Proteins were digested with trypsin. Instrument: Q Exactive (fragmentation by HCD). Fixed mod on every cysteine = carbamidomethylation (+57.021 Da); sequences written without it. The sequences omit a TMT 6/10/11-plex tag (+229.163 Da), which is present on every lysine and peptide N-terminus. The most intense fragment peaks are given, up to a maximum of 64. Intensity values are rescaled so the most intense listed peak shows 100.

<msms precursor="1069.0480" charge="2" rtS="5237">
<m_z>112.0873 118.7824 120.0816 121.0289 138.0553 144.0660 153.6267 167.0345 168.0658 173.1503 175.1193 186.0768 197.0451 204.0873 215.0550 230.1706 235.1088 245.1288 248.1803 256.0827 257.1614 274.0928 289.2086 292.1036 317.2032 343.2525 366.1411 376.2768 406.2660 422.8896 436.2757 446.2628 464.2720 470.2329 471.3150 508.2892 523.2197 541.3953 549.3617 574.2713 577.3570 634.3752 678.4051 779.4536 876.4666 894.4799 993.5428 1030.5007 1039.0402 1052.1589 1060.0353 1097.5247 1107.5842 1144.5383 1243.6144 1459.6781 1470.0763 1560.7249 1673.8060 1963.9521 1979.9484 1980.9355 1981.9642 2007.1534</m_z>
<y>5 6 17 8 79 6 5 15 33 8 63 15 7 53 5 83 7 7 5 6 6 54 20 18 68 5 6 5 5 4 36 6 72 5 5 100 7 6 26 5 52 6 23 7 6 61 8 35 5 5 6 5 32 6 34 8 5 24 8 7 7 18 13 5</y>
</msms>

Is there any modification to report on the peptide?
No reportable modification.

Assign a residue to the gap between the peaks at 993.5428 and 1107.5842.
A difference of 114.0414 is observed; it matches asparagine (N), residue mass 114.0429.

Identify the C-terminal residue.
That is arginine (R).

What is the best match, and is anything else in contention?
SFITTDVNPFYDSFVR (0.99)

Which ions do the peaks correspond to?
112.09,immonium R-NH3
120.08,immonium F
175.12,y1
230.17,whole tag
235.11,int. SF
245.13,int. PF
257.16,y2-NH3
289.21,a1
317.20,b1
436.28,a2
446.26,b2-H2O
464.27,b2
508.29,y4
523.22,int. PFYD
549.36,a3
577.36,b3
678.41,b4
779.45,b5
876.47,b6-H2O
894.48,b6
993.54,b7
1030.50,y8
1060.04,precursor-H2O(2+)
1107.58,b8
1144.54,y9
1243.61,y10
1459.68,y12
1560.72,y13
1673.81,y14

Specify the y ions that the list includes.
y1, y4, y8, y9, y10, y12, y13 and y14.